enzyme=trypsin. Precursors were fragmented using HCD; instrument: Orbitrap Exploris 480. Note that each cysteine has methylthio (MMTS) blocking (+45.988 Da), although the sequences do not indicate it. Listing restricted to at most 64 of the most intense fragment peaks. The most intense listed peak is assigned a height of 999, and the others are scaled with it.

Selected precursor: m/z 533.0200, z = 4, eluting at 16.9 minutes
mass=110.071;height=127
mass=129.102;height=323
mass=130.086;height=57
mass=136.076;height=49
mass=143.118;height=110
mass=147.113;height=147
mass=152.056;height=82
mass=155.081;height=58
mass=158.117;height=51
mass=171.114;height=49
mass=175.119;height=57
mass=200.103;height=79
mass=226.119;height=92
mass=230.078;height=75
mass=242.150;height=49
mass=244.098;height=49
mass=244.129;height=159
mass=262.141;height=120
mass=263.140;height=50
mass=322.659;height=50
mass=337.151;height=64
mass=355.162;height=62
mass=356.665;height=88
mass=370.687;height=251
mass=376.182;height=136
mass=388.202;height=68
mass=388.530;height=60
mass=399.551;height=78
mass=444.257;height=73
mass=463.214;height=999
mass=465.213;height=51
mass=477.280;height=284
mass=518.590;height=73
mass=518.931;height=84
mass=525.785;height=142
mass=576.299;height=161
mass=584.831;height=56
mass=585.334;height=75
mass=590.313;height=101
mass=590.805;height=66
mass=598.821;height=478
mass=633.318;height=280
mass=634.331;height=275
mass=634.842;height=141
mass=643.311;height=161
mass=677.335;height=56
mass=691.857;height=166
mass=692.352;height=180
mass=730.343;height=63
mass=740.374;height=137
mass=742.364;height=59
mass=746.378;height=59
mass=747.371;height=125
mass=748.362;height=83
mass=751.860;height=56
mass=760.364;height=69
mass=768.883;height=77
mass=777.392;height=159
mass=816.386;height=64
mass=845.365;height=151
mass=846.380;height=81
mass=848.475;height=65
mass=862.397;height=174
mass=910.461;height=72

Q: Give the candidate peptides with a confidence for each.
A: KDKRPSIQNEADNGLSNDK [99%]

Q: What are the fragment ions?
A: y1 at 147.113 | y2 at 262.141 | y3 at 376.182 | y4 at 463.214 | y5 at 576.299 | y6 at 633.318 | y7 at 747.371 | y8 at 862.397 | b2 at 244.129 | b8 2+ at 477.280 | b10 2+ at 598.821 | b10 3+ at 399.551 | b11 2+ at 634.331 | b12 2+ at 691.857 | b14 2+ at 777.392 | b14 3+ at 518.590 | y1-H2O at 129.102 | y1-NH3 at 130.086 | y7-NH3 at 730.343 | y8-NH3 at 845.365 | b2-H2O at 226.119 | b9-NH3 2+ at 525.785 | b10-NH3 2+ at 590.313 | b13-NH3 2+ at 740.374 | b14-NH3 2+ at 768.883 | int. GL-CO at 143.118 | int. GL at 171.114 | int. DN at 230.078 | int. IQ at 242.150 | b12 2+ isotope at 692.352

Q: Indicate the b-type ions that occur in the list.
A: b2, b8, b10, b11, b12 and b14.

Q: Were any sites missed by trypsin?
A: Missed sites: 2, after K1 and K3.